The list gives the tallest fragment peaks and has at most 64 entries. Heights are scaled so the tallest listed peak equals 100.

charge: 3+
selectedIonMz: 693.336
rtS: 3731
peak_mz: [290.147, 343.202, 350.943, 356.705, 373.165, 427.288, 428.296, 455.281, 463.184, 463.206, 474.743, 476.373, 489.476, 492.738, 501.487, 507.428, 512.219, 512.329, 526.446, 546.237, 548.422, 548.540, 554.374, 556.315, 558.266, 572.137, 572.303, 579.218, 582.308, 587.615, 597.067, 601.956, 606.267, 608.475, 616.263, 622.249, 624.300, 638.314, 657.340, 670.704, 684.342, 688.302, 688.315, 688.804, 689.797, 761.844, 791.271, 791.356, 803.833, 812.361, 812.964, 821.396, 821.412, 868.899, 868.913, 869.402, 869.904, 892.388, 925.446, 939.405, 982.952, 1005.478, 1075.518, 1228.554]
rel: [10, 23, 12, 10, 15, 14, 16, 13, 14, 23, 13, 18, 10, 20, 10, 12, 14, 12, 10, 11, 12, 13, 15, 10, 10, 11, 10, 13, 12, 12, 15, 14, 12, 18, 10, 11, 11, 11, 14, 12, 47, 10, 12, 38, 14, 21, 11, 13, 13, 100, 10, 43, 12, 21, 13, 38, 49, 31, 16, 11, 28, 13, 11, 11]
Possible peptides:
- LDLITFFDEYHSGHIDR, confident, 99%
PTMs: none
Molecular formula: C95H136N24O29
Share of listed intensity explained: 41%
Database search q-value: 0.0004
Protein: Nuclear pore complex protein Nup93 (NUP93, Q8N1F7)
Location: 693-709
Species: Homo sapiens
Observed mass: 2076.986 Da
Order not shown by the fragments: D8-E9, S12-I15, D16-R17
Ions assigned:
290.147 → y2
684.342 → y6
821.396 → y7
492.738 → y8 2+
1228.554 → y10
688.302 → y11 2+
761.844 → y12 2+
812.361 → y13 2+
868.899 → y14 2+
925.446 → y15 2+
982.952 → y16 2+
455.281 → b4
606.267 → y10-NH3 2+
427.288 → a4
869.402 → y14 2+ isotope
869.904 → y14 2+ 2nd isotope

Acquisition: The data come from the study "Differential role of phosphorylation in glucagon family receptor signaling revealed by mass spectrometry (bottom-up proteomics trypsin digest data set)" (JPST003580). The sample derives from Homo sapiens. Recorded for this sample: strain: FreeStyle 293-F; material: cells; treatment: glucagon (1-29); dose: 1 µM; time: 10 min. Digestion of the proteins employed trypsin.